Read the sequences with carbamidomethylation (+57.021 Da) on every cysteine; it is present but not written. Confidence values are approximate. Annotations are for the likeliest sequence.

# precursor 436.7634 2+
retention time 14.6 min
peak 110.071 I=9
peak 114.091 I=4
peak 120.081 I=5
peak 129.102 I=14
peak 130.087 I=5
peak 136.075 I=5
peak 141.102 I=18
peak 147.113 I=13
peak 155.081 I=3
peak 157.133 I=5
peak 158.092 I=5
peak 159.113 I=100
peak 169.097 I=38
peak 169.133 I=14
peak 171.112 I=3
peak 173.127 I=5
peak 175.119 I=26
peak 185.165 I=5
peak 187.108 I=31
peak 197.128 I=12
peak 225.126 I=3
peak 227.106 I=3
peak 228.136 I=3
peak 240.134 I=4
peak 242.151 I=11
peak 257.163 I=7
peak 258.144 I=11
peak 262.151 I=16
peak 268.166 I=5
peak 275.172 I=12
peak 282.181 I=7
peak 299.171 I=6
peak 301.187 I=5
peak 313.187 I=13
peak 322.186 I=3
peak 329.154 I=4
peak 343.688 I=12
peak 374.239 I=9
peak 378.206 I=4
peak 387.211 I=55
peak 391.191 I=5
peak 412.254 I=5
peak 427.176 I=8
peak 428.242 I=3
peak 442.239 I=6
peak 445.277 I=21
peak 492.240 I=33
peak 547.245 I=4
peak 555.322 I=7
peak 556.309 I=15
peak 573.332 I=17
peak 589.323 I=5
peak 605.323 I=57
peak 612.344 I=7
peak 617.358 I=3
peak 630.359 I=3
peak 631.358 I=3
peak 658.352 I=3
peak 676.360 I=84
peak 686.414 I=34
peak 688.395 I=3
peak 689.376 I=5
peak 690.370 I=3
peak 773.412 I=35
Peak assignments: 129.102 y1-H2O+, 130.087 y1-NH3+, 147.113 y1+, 159.113 a2+, 169.097 b2-H2O+, 187.108 b2+, 258.144 y2-NH3+, 275.172 y2+, 282.181 b3-H2O+, 299.171 int QAV, 313.187 int IQA, 374.239 y3+, 412.254 int VIQA, 428.242 b4+, 445.277 y4+, 556.309 y5-NH3+, 573.332 y5+, 686.414 y6+
Best candidate: SVIQAVQK 95%
Mods: none
Molecular formula: C38H69N11O12
Theoretical neutral mass: 871.5127 Da
Bonds covered: 6 of 7

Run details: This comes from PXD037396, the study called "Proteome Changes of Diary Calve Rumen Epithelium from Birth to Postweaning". The biological material was derived from Bos taurus. Conditions of this sample: strain: Holstein; material: rumen epithelium. Digest: trypsin. Instrument: Q Exactive HF, HCD.